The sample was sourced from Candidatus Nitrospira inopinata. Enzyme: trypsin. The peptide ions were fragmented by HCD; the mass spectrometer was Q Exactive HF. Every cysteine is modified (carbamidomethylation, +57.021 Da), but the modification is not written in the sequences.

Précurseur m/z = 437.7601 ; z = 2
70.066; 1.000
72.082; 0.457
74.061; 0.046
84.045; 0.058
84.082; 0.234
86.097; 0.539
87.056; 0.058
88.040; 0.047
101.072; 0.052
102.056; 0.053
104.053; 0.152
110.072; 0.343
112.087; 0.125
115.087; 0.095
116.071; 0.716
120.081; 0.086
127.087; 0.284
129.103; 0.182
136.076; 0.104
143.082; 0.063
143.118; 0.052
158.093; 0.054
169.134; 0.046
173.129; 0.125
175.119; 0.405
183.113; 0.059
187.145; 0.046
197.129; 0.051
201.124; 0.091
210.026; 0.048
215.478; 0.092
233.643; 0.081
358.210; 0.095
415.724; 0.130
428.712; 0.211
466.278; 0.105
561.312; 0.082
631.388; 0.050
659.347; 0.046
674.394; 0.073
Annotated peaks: y1 (175.119), y4 (561.312), y5 (674.394), b2 (201.124), y1-NH3 (158.093), b2-H2O (183.113), a2 (173.129), immonium V (72.082), immonium T (74.061), immonium L/I (86.097), immonium N (87.056), immonium R-NH3 (112.087)
Best match: VTLTK(carb)NR
ID confidence: uncertain
Neutral mass: 873.506 Da